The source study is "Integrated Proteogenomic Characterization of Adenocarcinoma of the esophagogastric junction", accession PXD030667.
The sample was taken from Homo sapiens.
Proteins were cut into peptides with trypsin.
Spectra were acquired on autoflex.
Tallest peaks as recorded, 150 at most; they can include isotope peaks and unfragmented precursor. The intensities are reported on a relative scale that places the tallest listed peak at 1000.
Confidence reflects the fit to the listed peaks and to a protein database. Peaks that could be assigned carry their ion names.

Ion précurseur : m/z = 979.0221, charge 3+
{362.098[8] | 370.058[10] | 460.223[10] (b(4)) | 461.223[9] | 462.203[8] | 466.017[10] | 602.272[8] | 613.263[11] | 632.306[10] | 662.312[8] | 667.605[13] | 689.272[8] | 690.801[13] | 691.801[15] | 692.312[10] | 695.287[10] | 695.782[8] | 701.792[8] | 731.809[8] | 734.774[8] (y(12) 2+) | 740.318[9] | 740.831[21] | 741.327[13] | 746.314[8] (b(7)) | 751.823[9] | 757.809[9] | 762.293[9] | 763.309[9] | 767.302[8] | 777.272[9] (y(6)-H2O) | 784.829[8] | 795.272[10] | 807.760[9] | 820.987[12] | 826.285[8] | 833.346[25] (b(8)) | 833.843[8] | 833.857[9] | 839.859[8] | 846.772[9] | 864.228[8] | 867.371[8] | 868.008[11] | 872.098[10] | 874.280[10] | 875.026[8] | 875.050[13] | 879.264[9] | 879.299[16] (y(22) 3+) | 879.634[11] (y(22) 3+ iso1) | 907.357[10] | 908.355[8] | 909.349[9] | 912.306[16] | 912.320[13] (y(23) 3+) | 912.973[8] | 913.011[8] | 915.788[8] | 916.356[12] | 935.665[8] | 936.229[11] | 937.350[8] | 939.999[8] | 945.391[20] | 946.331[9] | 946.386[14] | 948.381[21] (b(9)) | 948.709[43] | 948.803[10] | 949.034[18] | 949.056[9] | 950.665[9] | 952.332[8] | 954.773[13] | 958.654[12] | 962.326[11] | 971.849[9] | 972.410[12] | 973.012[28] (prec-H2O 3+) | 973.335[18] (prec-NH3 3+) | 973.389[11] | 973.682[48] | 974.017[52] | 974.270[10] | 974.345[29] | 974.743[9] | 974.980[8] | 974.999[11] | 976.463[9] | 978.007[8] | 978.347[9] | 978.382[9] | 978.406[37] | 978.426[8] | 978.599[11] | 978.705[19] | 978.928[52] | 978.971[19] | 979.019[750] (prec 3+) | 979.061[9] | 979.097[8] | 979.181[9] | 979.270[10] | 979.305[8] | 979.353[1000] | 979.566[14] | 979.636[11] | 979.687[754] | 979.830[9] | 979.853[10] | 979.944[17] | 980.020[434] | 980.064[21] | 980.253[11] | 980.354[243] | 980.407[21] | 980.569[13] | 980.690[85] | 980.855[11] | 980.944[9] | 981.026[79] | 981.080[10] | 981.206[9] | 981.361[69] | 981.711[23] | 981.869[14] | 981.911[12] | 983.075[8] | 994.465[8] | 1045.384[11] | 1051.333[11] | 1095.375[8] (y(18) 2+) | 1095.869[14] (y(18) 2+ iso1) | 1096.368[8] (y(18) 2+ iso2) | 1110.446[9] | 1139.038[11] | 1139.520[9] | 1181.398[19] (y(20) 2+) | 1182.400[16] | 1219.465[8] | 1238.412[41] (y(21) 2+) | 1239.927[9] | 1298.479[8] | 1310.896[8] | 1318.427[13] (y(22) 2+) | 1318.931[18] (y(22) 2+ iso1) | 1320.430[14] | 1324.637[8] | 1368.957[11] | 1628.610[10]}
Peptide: SLVC(+57.02)NGDSDC(+57.02)DEDSADEDRC(+57.02)EDSER 90%
PTMs: carbamidomethylation on C4, carbamidomethylation on C10 and carbamidomethylation on C20
Molecular formula: C107H167N35O56S3
Calculated mass: 2934.0458 Da
Precursor error: -0.5 ppm
Explained intensity: 20%
Cleavages seen: 8 of 24
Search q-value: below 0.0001
Protein match: Complement component C7 (C7, P10643)
Position in protein: 100-124
Observed mass: 2934.044 Da